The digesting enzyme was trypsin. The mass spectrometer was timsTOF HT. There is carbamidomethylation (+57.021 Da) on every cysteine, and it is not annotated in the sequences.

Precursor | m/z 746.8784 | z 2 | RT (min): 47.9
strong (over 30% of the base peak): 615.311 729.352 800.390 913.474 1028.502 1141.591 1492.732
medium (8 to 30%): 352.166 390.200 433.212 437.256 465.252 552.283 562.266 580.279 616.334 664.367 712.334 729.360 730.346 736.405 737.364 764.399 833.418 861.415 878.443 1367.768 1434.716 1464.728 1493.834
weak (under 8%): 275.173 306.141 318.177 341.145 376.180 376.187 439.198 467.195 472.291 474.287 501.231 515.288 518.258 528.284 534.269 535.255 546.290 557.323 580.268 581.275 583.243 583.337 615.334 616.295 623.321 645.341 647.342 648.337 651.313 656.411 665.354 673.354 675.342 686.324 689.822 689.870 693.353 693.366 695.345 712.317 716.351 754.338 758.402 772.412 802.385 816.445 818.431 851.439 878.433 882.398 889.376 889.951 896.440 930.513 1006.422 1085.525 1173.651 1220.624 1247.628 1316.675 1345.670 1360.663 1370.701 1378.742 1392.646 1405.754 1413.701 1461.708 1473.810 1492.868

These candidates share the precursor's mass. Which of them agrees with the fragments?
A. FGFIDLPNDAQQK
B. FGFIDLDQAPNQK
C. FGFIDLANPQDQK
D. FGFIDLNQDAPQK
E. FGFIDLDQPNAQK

Selected: C, FGFIDLANPQDQK. Matched b and y fragment ions: 11 for A, 11 for B, 16 for C, 11 for D and 11 for E.

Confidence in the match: 99%
Labelled peaks: 1028.502 y(9), 615.311 y(5), 800.390 y(7), 729.352 y(6), 913.474 y(8), 1141.591 y(10), 352.166 b(3), 580.279 b(5), 390.200 y(3), 562.266 b(5)-H2O, 764.399 b(7), 861.415 b(8)-NH3, 437.256 a(4), 433.212 int GFID, 552.283 a(5), 878.443 b(8), 465.252 b(4), 736.405 a(7), 712.334 y(6)-NH3, 1345.670 y(12), 896.440 y(8)-NH3, 341.145 int PQD, 675.342 b(6)-H2O, 501.231 y(4)-NH3, 275.173 y(2), 376.187 int FID, 693.366 b(6), 518.258 y(4)